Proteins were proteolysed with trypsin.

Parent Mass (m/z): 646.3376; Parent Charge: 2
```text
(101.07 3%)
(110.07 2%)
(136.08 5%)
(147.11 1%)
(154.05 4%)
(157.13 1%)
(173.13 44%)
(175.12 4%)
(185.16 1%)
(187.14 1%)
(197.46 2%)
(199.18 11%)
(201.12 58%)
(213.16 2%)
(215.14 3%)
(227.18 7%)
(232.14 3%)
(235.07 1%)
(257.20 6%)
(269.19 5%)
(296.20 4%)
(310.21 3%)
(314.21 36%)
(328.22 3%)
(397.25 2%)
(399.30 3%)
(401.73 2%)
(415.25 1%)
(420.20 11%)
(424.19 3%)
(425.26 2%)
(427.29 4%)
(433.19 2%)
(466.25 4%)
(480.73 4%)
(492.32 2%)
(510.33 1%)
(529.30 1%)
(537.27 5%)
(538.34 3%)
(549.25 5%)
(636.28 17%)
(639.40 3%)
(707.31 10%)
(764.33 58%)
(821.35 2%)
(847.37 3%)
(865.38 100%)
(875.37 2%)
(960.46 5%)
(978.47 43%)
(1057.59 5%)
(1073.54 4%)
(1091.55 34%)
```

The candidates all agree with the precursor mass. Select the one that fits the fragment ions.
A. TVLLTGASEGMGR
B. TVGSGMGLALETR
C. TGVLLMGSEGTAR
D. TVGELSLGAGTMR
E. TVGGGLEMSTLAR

Answer: A
Matched b and y ions stand at 14 for A, 3 for B, 1 for C, 3 for D and 3 for E.

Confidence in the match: 0.99
Ion assignments:
a2+: 173.13
y1+: 175.12
VL-CO internal: 185.16
LT-CO internal: 187.14
LL-CO internal: 199.18
b2+: 201.12
VL internal: 213.16
LT internal: 215.14
LL internal: 227.18
y2+: 232.14
b3-H2O+: 296.20
LLT-H2O internal: 310.21
b3+: 314.21
LLT internal: 328.22
a4+: 399.30
y4+: 420.20
y9-H2O++: 424.19
b4+: 427.29
y9++: 433.19
y10-H2O++: 480.73
b5-H2O+: 510.33
y11-H2O++: 537.27
y5+: 549.25
y6+: 636.28
y7+: 707.31
y8+: 764.33
y9-H2O+: 847.37
y9+: 865.38
y10-H2O+: 960.46
y10+: 978.47
y11-H2O+: 1073.54
y11+: 1091.55